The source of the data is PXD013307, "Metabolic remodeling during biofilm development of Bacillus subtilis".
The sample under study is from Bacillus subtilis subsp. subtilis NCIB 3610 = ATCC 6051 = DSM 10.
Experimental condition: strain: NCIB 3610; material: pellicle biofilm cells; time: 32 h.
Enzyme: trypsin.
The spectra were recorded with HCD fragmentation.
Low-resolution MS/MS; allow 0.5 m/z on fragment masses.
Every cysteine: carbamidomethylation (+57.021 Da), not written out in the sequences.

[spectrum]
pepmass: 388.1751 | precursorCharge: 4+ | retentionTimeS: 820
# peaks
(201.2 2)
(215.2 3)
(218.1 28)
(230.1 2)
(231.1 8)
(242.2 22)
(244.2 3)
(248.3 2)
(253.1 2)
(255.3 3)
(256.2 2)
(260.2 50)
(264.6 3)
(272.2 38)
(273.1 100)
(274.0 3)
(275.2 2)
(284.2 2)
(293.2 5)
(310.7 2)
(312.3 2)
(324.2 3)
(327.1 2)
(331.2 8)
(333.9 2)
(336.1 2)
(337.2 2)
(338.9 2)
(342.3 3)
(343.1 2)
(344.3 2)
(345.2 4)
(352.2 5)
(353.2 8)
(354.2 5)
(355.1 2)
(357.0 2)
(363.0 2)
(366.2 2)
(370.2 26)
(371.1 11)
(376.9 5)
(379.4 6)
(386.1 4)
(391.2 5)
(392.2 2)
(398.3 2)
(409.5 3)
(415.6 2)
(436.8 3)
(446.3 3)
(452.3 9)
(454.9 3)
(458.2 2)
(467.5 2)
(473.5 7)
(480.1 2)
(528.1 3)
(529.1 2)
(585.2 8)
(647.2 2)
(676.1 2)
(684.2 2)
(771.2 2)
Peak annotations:
391.2	y3 +SER
585.2	y5 +GH
771.2	y7 +SV
386.1	y7++
454.9	y8++ +H
215.2	a2
392.2	y3 isotope
Top candidate: IEDHM(ox)HSVGHSER
P(correct): 98%
Species: Bacillus subtilis
Neutral mass: 1548.671 Da
Residues whose order the peaks leave open: I1-M5, S7-V8, G9-H10, S11-R13